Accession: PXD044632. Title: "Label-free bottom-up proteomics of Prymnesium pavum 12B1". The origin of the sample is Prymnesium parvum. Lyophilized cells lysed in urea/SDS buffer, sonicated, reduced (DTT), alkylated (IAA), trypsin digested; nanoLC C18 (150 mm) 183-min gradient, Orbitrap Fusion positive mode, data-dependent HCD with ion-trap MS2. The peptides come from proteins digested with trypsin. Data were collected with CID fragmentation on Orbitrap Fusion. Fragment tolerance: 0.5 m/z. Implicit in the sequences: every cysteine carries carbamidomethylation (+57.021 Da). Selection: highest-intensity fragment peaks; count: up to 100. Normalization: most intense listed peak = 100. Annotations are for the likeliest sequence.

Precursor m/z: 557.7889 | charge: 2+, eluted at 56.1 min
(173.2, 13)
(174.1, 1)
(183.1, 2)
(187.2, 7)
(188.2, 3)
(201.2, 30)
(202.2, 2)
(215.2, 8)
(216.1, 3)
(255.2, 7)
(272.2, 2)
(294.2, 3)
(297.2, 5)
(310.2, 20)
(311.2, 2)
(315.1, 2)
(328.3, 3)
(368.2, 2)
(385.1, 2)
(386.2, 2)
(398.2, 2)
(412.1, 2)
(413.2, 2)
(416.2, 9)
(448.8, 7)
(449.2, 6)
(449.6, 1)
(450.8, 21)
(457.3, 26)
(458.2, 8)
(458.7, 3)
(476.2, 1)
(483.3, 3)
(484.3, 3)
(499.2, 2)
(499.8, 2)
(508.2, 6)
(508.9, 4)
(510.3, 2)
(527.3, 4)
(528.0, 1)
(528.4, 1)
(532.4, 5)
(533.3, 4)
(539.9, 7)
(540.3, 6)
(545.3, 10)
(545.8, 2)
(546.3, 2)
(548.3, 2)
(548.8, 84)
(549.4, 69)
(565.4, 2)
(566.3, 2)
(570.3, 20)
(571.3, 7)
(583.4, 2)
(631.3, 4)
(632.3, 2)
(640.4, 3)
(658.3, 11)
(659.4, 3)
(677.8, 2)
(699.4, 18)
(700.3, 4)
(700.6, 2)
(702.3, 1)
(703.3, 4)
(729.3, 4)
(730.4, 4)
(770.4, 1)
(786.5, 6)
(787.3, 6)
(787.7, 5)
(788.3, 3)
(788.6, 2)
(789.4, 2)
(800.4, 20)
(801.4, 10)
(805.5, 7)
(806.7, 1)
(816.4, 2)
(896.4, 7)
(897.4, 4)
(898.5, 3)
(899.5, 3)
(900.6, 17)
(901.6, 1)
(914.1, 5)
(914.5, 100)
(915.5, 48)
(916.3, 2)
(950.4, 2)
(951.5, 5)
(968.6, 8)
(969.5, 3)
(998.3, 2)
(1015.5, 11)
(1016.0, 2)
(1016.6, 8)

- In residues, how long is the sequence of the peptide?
  9 amino acid residues.

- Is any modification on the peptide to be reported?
  No.

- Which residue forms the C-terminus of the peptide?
  Lysine, written K.

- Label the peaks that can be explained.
  310.2 y2; 457.3 y3; 570.3 y4; 699.4 y5; 800.4 y6; 914.5 y7; 1015.5 y8; 201.2 b2; 416.2 b4; 545.3 b5; 658.3 b6; 805.5 b7; 968.6 b8; 896.4 y7-H2O; 297.2 b3-H2O; 398.2 b4-H2O; 527.3 b5-H2O; 640.4 b6-H2O; 951.5 b8-NH3; 173.2 a2; 548.8 parent-H2O++; 458.2 y3 isotope; 571.3 y4 isotope; 659.4 b6 isotope; 700.3 y5 isotope; 801.4 y6 isotope; 915.5 y7 isotope; 969.5 b8 isotope

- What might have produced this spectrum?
  - VTNTEIFYK, 0.99

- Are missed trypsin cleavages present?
  It has none.